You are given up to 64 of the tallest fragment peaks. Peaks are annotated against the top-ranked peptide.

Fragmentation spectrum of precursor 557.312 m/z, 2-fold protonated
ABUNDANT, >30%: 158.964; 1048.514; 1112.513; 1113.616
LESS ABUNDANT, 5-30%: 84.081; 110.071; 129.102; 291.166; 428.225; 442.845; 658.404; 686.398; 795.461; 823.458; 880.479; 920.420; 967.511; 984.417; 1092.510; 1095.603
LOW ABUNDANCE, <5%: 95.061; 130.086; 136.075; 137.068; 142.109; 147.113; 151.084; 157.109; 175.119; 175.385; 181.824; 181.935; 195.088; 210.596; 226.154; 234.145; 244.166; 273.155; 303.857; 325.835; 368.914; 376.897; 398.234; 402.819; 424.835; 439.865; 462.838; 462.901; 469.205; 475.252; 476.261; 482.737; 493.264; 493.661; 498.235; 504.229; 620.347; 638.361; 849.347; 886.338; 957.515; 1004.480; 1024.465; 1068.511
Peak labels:
84.081 Imm-K-NH3
110.071 Imm-H
129.102 y1-H2O
130.086 y1-NH3
136.075 Imm-Y
147.113 y1
234.145 y2
273.155 y3-H2O
291.166 y3
428.225 y4
475.252 b9-H2O(2+)
476.261 b4
620.347 y6-H2O
638.361 y6
658.404 a6
686.398 b6
795.461 a7
823.458 b7
880.479 b8
957.515 y9
967.511 b9
1113.616 p
Sequence: RGVYPLHGSK
Estimated confidence: 99%
Also possible: none in contention
Modified residues: none; Molecular formula: C50H80N16O13; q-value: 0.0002

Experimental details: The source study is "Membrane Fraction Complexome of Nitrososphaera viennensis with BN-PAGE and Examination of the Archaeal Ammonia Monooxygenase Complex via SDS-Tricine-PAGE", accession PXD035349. Sample source (organism): Nitrososphaera viennensis EN76. Proteins were subjected to digestion with trypsin. MS/MS acquired on Q Exactive HF. Note that fragments of known charge are reported as if singly charged.